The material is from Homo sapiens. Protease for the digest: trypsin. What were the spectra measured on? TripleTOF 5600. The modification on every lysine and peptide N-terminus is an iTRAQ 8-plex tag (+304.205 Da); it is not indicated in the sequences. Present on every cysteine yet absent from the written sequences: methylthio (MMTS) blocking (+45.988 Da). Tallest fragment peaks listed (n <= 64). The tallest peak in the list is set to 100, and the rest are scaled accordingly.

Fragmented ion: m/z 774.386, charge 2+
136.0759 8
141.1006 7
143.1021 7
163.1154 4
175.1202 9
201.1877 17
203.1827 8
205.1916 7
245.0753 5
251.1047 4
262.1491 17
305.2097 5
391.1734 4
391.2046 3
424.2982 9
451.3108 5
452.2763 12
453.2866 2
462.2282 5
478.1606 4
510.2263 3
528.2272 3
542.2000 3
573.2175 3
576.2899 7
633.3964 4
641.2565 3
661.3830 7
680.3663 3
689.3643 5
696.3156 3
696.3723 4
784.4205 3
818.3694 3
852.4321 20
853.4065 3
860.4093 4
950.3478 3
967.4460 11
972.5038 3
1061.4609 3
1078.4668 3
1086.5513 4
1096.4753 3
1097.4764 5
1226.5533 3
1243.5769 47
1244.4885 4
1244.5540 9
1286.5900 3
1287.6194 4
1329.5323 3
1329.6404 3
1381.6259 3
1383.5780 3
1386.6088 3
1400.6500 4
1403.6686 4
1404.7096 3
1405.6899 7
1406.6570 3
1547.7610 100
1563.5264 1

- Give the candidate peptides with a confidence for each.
  * FEDYLNAESR	very high

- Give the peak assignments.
  imm(Y): 136.08
y1: 175.12
y2: 262.15
b1: 452.28
y4: 462.23
y6: 689.36
y7: 852.43
y8: 967.45
b5: 972.50
y9-18: 1078.47
b6: 1086.55
y9: 1096.48
precursor: 1547.76

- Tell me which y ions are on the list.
  y1, y2, y4, y6, y7, y8 and y9.

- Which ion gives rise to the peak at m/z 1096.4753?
  m/z 1096.4753 is labelled y9, which refers to the last 9 residues (EDYLNAESR), charge 1+.

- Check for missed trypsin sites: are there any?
  None present.